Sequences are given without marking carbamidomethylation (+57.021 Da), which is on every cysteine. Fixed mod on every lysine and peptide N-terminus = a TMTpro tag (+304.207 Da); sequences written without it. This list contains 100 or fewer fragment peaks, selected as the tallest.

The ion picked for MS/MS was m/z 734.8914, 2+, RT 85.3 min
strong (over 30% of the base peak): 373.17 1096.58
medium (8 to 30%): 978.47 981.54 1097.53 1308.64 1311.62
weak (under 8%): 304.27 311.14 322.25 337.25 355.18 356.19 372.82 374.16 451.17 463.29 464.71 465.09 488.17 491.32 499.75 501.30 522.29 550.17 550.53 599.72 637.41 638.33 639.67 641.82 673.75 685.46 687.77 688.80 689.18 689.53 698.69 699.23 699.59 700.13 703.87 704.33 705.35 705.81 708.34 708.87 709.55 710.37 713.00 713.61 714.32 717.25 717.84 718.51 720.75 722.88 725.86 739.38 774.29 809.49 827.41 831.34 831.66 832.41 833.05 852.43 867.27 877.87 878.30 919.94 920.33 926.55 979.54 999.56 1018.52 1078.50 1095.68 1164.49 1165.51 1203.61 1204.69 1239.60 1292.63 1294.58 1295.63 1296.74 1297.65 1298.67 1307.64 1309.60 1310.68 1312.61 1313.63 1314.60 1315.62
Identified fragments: {"356.19": "y3-NH3+", "373.17": "y3+", "374.16": "y3+ isotope", "488.17": "y4+", "491.32": "b1+", "638.33": "b2+", "725.86": "parent-H2O++", "978.47": "y8+", "979.54": "y8+ isotope", "981.54": "b5+", "1096.58": "b6+", "1097.53": "b6+ isotope", "1294.58": "b8+", "1295.63": "b8+ isotope"}
Peptide candidates:
- WFTLEDPTR 0.99
Elemental formula: C62[13C]7H102N14[15N]2O19 | Calculated monoisotopic mass: 1467.7683 Da | Mass error: -0.0 ppm | Cleavages seen: 5 of 8 | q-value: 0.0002 | Species: Streptomyces formicae | Measured neutral mass: 1467.768 Da

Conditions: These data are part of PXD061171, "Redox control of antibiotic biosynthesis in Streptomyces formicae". The analysed material came from Streptomyces formicae. Sample details: material: whole-cell biomass; medium: SFM agar; time: 5 days growth. Cleaved with trypsin. Recorded with CID fragmentation (instrument: Orbitrap Eclipse). Fragment tolerance: 0.5 m/z.